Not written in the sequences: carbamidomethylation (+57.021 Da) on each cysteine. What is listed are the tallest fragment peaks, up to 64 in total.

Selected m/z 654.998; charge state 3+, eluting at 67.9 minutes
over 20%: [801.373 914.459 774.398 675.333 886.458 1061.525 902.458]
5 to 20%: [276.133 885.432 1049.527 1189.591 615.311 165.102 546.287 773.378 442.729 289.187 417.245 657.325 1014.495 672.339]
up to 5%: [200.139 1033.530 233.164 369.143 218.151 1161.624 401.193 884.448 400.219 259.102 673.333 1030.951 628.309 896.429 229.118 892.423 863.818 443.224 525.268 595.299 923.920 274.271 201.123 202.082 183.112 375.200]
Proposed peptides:
  IRTEDGEIFQVEEQAAK, 99%
PTMs: none | Chemical formula: C84H135N23O31 | Monoisotopic mass: 1961.9694 Da | Explained intensity: 88% | Bond coverage: 11 of 16 | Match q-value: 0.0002 | Protein match: Skp1-related protein (RvY_17765-1, A0A1D1W9Z5) | Location: 24-40 | Protein's organism: Ramazzottius varieornatus
Matched peaks:
m/z 218.15: y2 +AK
m/z 289.19: y3 +A
m/z 417.25: y4 +Q
m/z 546.29: y5 +E
m/z 675.33: y6 +E
m/z 774.40: y7 +V
m/z 902.46: y8 +Q
m/z 1049.53: y9 +F
m/z 525.27: y9^2
m/z 615.31: b5
m/z 672.34: b6 +G
m/z 801.37: b7 +E
m/z 401.19: b7^2
m/z 914.46: b8 +I
m/z 1061.53: b9 +F
m/z 1189.59: b10 +Q
m/z 595.30: b10^2
m/z 200.14: y2-H2O
m/z 201.12: y2-NH3
m/z 400.22: y4-NH3
m/z 657.33: y6-H2O
m/z 884.45: y8-H2O
m/z 885.43: y8-NH3
m/z 442.73: y8-H2O^2
m/z 443.22: y8-NH3^2
m/z 773.38: a7
m/z 886.46: a8
m/z 1033.53: a9
m/z 229.12: internal VE
m/z 276.13: internal FQ

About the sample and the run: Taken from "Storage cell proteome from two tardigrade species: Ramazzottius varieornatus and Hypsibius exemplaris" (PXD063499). The study's record names Ramazzottius varieornatus and Hypsibius exemplaris. Two tardigrade species with different desiccation tolerance were compared by proteomics of their isolated storage cells, aiming to identify protein differences that could explain the tolerance disparity. Storage cells were isolated from starved adult animals of each species. Sample conditions: material: storage cells; treatment: starved 48 h. The protease used was trypsin. Note that the data were acquired on Orbitrap Exploris 480 with HCD fragmentation.